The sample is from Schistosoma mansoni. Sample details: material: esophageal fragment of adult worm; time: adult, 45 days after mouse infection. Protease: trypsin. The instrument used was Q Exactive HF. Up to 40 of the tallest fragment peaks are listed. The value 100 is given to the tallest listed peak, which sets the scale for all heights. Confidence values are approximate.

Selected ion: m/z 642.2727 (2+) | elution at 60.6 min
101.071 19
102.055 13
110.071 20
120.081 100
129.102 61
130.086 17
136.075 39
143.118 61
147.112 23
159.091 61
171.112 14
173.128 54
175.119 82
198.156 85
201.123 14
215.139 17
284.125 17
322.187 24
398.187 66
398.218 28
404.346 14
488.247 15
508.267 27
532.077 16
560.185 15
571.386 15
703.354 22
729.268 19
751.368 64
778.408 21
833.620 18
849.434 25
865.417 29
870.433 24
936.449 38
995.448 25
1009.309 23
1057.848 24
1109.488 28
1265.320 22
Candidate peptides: {"SSDENGWWFR": 0.99}
Molecular formula: C58H74N16O18 | Intensity explained: 33% | Bond coverage: 6 of 9 | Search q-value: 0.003 | Organism: Schistosoma mansoni | Observed mass: 1282.531 Da | Order taken from the database: D3-E4, G6-W7
Fragment ions:
101.071 19 n/a
102.055 13 immonium E
110.071 20 n/a
120.081 100 immonium F
129.102 61 n/a
130.086 17 n/a
136.075 39 n/a
143.118 61 n/a
147.112 23 n/a
159.091 61 immonium W
171.112 14 n/a
173.128 54 n/a
175.119 82 y1
198.156 85 n/a
201.123 14 n/a
215.139 17 n/a
284.125 17 n/a
322.187 24 y2
398.187 66 n/a
398.218 28 n/a
404.346 14 n/a
488.247 15 n/a
508.267 27 y3
532.077 16 n/a
560.185 15 n/a
571.386 15 n/a
703.354 22 n/a
729.268 19 n/a
751.368 64 y5
778.408 21 n/a
833.620 18 n/a
849.434 25 n/a
865.417 29 y6
870.433 24 n/a
936.449 38 n/a
995.448 25 n/a
1009.309 23 n/a
1057.848 24 n/a
1109.488 28 y8
1265.320 22 n/a